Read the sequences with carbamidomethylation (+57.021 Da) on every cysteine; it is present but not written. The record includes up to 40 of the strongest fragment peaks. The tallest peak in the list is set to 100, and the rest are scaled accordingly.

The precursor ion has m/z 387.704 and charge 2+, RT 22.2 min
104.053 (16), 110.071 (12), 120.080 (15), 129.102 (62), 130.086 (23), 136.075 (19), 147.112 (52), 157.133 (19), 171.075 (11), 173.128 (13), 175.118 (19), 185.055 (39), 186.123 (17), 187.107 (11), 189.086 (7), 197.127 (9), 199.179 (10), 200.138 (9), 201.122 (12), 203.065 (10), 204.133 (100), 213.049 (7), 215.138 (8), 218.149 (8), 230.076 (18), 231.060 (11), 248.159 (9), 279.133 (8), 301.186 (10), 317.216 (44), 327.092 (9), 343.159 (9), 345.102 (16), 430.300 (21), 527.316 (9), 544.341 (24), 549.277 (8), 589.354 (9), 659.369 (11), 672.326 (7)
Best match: DNDIVAK
Reliability: confident
Other contenders: none in contention
Share of listed intensity explained: 42% | Bonds covered: 6 of 6 | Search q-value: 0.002 | From protein: dCMP deaminase (LOC116299601, A0A6P8IAD1) | Measured neutral mass: 773.393 Da
Peak annotations:
104.053 16 ?
110.071 12 ?
120.080 15 ?
129.102 62 y1-H2O+
130.086 23 y1-NH3+
136.075 19 ?
147.112 52 y1+
157.133 19 ?
171.075 11 ?
173.128 13 ?
175.118 19 ?
185.055 39 ?
186.123 17 ?
187.107 11 ?
189.086 7 ?
197.127 9 ?
199.179 10 ?
200.138 9 y2-H2O+
201.122 12 y2-NH3+
203.065 10 ?
204.133 100 ?
213.049 7 b2-NH3+
215.138 8 ?
218.149 8 y2+
230.076 18 b2+
231.060 11 ?
248.159 9 ?
279.133 8 ?
301.186 10 ?
317.216 44 y3+
327.092 9 b3-H2O+
343.159 9 internal-NDI
345.102 16 b3+
430.300 21 y4+
527.316 9 y5-H2O+
544.341 24 ?
549.277 8 ?
589.354 9 ?
659.369 11 y6+
672.326 7 ?

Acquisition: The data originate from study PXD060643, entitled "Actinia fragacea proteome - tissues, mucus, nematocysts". This one is from Actinia fragacea. The sample: extract: SDT buffer protein extract, trypsin digest. Protein cleavage by trypsin. For these measurements the instrument was Q Exactive HF.